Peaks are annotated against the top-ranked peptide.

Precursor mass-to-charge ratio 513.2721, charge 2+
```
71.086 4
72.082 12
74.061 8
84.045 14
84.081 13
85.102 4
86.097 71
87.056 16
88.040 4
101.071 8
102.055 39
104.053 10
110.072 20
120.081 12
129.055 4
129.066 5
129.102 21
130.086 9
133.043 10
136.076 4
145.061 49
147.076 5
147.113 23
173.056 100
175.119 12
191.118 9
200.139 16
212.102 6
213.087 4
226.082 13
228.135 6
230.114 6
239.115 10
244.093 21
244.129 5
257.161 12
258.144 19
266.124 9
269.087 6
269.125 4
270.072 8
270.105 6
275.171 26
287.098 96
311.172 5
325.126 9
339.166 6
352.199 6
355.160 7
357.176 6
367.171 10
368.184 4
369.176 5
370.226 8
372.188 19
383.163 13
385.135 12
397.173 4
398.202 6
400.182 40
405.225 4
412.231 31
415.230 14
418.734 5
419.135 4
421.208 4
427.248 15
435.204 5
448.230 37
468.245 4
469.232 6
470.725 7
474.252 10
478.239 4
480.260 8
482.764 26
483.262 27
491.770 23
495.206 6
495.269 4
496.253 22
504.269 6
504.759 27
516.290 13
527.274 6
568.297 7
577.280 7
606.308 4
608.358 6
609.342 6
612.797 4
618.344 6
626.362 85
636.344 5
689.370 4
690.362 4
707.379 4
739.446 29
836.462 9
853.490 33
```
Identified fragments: y1 +K = 147.11, y2 +Q = 275.17, y3 +H = 412.23, y5 +LT = 626.36, y6 +L = 739.45, y6^2 = 370.23, y7 +N = 853.49, y7^2 = 427.25, b1 +[+43.0058]-E = 173.06, b2 +N = 287.10, b3 +L = 400.18, y1-H2O = 129.10, y1-NH3 = 130.09, y2-H2O = 257.16, y2-NH3 = 258.14, y4-H2O = 495.27, y4-NH3 = 496.25, y7-NH3 = 836.46, y7-NH3^2 = 418.73, b2-H2O = 269.09, b2-NH3 = 270.07, a1 = 145.06, a3 = 372.19, prec-H2O^2 = 504.27, prec-NH3^2 = 504.76, internal-NL-CO = 200.14, internal-NL = 228.14, internal-TH = 239.12, internal-HQ = 266.12, internal-LTH = 352.20, internal-THQ = 367.17, internal-LTHQ = 480.26, imm(T) = 74.06, imm(E-H2O) = 84.05, imm(K-NH3) = 84.08, imm(L/I) = 86.10, imm(N) = 87.06, imm(Q) = 101.07, imm(E) = 102.06, imm(H) = 110.07
Putative peptide: [+43.0058]-ENLLTHQK - likely / [+43.0058]-ENLITHQK - unlikely
These differ only by I and L, which have the same mass.
Neutral mass: 1024.530 Da

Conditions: The specimen is from Homo sapiens. The sample: strain: U2OS; extract: His10-SUMO-2 conjugate purification (denaturing). Peptides were produced with trypsin as the protease. Ion dissociation was performed by HCD.